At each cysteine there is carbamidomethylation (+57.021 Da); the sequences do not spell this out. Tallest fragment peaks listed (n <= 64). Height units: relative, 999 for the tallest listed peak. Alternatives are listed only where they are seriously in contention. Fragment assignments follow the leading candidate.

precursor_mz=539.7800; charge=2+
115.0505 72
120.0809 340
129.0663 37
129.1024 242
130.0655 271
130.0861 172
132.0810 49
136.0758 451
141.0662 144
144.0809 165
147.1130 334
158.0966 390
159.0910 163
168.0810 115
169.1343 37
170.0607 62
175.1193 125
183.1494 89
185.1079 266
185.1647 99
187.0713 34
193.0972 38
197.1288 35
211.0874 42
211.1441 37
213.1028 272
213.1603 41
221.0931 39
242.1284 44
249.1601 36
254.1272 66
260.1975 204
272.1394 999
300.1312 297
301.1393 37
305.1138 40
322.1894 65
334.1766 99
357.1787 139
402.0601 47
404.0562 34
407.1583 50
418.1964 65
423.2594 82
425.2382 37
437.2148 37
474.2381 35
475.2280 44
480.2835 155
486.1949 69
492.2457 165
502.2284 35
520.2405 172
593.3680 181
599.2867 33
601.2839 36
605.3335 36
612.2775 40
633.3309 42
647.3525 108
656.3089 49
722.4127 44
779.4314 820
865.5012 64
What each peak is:
147.1130	y1 +K
260.1975	y2 +I
423.2594	y3 +Y
480.2835	y4 +G
593.3680	y5 +L
722.4127	y6 +E
779.4314	y7 +G
300.1312	b2 +(+26.02)-SW
486.1949	b4 +GE
599.2867	b5 +L
656.3089	b6 +G
129.1024	y1-H2O
130.0861	y1-NH3
272.1394	a2
187.0713	GE internal
193.0972	GY-CO internal
221.0931	GY internal
334.1766	LGY internal
357.1787	GELG internal
136.0758	immonium Y
159.0910	immonium W
What it could be:
1) (+26.02)-SWGELGYIK, probability 0.85
2) something unlisted, probability 0.15
PTMs: an acetaldehyde adduct on the N-terminus
Monoisotopic mass: 1077.5495 Da
Error: -3.8 ppm
Bond coverage: 7 of 8
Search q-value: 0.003
Order not fixed by the main ion series: S1-W2

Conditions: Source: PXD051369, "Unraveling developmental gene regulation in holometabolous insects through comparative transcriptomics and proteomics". The sample under study is from Bombyx mori. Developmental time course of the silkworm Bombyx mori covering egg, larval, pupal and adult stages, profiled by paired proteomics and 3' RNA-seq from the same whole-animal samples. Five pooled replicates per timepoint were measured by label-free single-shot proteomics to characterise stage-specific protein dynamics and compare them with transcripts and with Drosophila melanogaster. The sample: material: whole animal; time: egg, freshly laid (white); stage: egg. Peptides were produced with trypsin as the protease. Fragmentation was carried out by HCD, with Orbitrap Exploris 480 as the instrument.